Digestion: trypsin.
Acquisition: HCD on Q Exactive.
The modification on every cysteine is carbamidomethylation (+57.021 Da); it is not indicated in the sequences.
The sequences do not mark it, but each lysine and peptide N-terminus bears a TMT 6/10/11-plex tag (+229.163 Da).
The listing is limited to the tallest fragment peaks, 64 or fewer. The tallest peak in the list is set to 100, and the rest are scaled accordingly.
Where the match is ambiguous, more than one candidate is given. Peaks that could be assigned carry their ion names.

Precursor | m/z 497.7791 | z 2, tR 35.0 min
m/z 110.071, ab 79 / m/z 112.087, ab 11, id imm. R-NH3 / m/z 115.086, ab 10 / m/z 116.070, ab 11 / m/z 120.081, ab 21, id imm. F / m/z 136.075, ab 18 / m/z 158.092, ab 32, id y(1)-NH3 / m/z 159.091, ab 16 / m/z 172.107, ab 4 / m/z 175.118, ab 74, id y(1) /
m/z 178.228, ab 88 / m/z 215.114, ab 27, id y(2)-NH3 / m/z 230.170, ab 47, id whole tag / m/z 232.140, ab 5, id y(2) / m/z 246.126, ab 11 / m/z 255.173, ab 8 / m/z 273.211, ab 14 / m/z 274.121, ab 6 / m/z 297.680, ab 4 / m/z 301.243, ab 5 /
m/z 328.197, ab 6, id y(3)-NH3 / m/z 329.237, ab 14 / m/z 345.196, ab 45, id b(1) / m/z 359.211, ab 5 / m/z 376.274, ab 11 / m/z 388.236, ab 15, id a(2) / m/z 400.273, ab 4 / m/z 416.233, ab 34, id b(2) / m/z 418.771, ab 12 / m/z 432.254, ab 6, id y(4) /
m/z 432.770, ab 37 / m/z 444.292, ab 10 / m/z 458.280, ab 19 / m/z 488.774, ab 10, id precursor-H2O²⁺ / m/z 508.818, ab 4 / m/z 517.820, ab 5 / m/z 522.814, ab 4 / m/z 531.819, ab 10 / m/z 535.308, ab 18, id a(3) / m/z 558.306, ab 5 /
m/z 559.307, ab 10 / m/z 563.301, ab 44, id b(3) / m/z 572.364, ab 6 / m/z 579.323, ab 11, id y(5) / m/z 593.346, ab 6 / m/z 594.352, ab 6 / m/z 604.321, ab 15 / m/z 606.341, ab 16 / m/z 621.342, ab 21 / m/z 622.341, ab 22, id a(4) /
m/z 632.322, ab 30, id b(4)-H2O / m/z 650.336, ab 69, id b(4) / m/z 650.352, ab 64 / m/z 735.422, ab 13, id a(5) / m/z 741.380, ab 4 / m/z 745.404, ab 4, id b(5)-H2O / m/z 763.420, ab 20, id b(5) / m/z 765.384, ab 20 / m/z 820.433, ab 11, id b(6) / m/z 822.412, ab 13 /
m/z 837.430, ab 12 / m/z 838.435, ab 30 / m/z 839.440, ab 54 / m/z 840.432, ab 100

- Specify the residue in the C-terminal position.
  It is arginine (R).

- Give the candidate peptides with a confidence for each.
  DAFSLGR 99%

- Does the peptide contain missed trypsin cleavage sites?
  Missed cleavages: none.

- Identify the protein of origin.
  Bridge-like lipid transfer protein family member 3A (Bltp3a, A0A8I5ZTR4), residues 1043 to 1049.

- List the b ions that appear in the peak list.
  b1, b2, b3, b4, b5 and b6.

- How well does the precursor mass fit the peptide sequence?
  Theoretical m/z = 497.7796, thus error = -1.0 ppm.